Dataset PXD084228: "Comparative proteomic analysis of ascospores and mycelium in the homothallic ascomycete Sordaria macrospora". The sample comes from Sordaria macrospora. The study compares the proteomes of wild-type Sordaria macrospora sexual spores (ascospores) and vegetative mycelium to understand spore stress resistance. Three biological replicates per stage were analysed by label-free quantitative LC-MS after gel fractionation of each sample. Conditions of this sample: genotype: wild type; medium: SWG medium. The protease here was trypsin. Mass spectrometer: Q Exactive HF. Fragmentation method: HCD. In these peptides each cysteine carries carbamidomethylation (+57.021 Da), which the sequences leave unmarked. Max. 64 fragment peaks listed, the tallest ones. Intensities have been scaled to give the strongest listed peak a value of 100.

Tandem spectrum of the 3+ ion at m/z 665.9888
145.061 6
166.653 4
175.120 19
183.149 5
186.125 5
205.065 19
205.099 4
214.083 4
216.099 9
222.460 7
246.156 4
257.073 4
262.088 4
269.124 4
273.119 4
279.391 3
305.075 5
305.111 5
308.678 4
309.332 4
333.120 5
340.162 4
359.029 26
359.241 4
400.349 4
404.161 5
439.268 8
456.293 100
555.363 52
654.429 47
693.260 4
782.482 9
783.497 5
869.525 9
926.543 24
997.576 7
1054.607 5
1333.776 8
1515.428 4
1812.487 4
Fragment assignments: 145.061 [int. GS], 175.120 [y1], 205.065 [b2], 216.099 [int. SQ], 246.156 [y2], 262.088 [b3], 269.124 [b4-CH4SO], 273.119 [int. GSQ], 333.120 [b4], 340.162 [b5-CH4SO], 359.241 [y3], 404.161 [b5], 439.268 [y4-NH3], 456.293 [y4], 555.363 [y5], 654.429 [y6], 693.260 [b8-H2O], 782.482 [y7], 869.525 [y8], 926.543 [y9], 997.576 [y10], 1054.607 [y11]
Likeliest peptide: M(+15.99)GGAAGSYSGSGAGSQVVPIAR
Reliability: confident, 99%
Lower-ranked matches: none found
Elemental formula: C82H134N26O30S
Calculated mass: 1994.9480 Da
Matched intensity: 77%
Backbone bonds with an ion: 15 of 21
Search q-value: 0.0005
From protein: mRNA 3'-end-processing protein RNA14 (SMACR_08606, A0A8S8ZT32)
Protein positions: 956-977
Observed mass: 1994.945 Da
Order taken from the database: M1-G2, G6-S11